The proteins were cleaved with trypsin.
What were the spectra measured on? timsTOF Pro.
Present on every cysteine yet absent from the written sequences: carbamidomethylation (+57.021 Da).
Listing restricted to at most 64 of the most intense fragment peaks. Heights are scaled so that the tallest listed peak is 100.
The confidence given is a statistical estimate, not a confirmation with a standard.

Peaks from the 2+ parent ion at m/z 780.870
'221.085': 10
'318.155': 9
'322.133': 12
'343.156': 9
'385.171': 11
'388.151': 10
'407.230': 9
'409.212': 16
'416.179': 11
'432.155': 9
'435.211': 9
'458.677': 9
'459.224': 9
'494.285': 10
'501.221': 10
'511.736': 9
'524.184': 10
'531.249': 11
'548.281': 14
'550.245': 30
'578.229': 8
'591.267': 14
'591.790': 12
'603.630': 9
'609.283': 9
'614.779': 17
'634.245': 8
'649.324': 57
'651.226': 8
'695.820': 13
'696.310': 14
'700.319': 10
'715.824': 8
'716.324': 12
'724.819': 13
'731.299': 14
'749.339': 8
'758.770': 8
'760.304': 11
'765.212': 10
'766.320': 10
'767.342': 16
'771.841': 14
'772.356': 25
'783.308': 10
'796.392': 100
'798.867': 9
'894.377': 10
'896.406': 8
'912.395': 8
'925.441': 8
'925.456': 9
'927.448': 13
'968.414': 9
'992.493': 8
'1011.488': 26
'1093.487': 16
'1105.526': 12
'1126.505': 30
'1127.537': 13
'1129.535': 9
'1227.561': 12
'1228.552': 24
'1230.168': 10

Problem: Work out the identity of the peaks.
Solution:
- 548.281: y4
- 649.324: y5
- 796.392: y6
- 1011.488: y8
- 1126.505: y9
- 1227.561: y10
- 695.820: y11^2
- 435.211: b4
- 550.245: b5
- 912.395: b8
- 531.249: y4-NH3
- 715.824: y12-NH3^2
- 894.377: b8-H2O
- 772.356: prec-NH3^2
- 716.324: y12-NH3^2 13C

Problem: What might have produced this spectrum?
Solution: LGYTDSQFTELMR (confidence 90%)

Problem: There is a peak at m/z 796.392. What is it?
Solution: m/z 796.392 = y6; the last 6 residues (FTELMR), charge 1+.

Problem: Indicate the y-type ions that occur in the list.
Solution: y4, y5, y6, y8, y9, y10 and y11.

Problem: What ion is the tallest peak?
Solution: m/z 796.392: y6, the last 6 residues (FTELMR), charge 1+.